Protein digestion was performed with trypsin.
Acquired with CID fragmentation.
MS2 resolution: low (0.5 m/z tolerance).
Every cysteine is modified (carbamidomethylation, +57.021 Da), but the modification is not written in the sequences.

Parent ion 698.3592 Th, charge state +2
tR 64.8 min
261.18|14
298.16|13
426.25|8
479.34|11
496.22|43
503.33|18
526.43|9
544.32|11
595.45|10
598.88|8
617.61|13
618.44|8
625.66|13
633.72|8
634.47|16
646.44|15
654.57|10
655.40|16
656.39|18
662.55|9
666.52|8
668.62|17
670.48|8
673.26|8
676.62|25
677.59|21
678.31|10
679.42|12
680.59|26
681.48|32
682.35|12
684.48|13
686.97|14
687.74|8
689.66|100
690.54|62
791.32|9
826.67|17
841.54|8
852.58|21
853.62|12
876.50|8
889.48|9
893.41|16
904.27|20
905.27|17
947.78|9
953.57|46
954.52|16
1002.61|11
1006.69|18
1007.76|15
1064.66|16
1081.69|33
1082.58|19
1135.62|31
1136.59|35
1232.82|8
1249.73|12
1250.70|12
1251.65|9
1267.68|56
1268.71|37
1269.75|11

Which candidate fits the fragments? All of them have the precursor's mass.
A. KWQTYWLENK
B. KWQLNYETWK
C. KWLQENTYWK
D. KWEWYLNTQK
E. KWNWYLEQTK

A; KWQTYWLENK.

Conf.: 0.99
Interpreted peaks: y2 (261.18), b3-NH3 (426.25), y4 (503.33), b4-H2O (526.43), b4 (544.32), b9 2+ or y9-H2O 2+ (625.66), y9 2+ (634.47), a5 (679.42), parent-H2O 2+ (689.66), y6 (852.58), y6 13C (853.62), b6-NH3 (876.50), b6 (893.41), y7 (953.57), y7 13C (954.52), b7 (1006.69), y8-NH3 (1064.66), y8 (1081.69), y8 13C (1082.58), b8 (1135.62), b9-NH3 (1232.82), b9 (1249.73), y9-NH3 (1250.70), y9-NH3 13C (1251.65), y9 (1267.68), y9 13C (1268.71)